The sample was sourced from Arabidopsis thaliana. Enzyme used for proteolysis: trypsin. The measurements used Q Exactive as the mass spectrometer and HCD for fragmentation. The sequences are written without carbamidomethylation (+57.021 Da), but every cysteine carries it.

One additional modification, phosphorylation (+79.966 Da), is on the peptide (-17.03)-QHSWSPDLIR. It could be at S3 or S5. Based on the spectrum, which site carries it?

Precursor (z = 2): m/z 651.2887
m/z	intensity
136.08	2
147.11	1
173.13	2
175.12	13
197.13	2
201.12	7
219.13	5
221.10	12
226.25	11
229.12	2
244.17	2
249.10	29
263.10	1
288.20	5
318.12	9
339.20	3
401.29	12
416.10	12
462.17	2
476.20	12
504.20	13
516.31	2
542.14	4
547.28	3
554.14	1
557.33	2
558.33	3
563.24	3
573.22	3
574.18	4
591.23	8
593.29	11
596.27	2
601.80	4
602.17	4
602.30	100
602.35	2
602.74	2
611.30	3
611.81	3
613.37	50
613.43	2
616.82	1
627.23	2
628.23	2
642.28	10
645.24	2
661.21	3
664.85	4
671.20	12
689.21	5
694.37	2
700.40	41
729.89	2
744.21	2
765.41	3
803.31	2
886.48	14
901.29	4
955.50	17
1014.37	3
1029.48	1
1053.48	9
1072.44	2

Site: S3. Peptide: (-17.03)-QHS(+79.97)WSPDLIR. Take b3+ at 416.10, y6+ at 700.40 and y7+ at 886.48: this evidence fits S3 and not S5.

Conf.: high
Annotation:
175.12: y1+
201.12: internal-DL-CO
221.10: a2+
229.12: internal-DL
249.10: b2+
288.20: y2+
318.12: b3-H3PO4+
401.29: y3+
416.10: b3+
504.20: b4-H3PO4+
516.31: y4+
574.18: a4+
591.23: b5-H3PO4+
602.17: b4+
602.30: prec-H3PO4++
613.37: y5+
642.28: prec-H2O++
661.21: a5+
671.20: b5-H2O+
689.21: b5+
700.40: y6+
803.31: b7-H3PO4+
886.48: y7+
901.29: b7+
955.50: y8-H3PO4+
1014.37: b8+
1029.48: b9-H3PO4+
1053.48: y8+